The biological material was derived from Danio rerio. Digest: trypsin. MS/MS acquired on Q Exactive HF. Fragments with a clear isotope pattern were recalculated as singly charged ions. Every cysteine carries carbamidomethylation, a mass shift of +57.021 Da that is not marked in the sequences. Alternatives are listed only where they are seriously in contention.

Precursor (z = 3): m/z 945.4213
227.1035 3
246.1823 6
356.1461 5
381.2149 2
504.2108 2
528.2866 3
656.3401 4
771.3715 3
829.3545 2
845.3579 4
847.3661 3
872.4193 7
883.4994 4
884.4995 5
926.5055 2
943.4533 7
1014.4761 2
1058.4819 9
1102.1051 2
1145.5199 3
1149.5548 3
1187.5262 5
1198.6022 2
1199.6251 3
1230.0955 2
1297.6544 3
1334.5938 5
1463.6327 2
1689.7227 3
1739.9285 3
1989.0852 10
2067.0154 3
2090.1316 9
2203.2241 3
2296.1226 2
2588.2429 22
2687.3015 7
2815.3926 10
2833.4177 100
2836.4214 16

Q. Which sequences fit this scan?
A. QATYGYYLANPEEFEDATDQFSFK - 0.99

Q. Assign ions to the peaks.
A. 356.1461 is int PEE, 381.2149 is y3, 504.2108 is b5-NH3, 528.2866 is y4, 656.3401 is y5, 771.3715 is y6, 829.3545 is b7-H2O, 845.3579 is y14 2+, 847.3661 is b7, 872.4193 is y7, 943.4533 is y8, 1014.4761 is b9-NH3, 1058.4819 is y9, 1145.5199 is b10, 1187.5262 is y10, 1334.5938 is y11, 1463.6327 is y12, 1689.7227 is y14

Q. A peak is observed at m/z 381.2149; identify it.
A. m/z 381.2149 is assigned as y3, that is, the last 3 residues (SFK), charge 1+.

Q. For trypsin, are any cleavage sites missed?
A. It has none.

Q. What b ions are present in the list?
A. b7 and b10.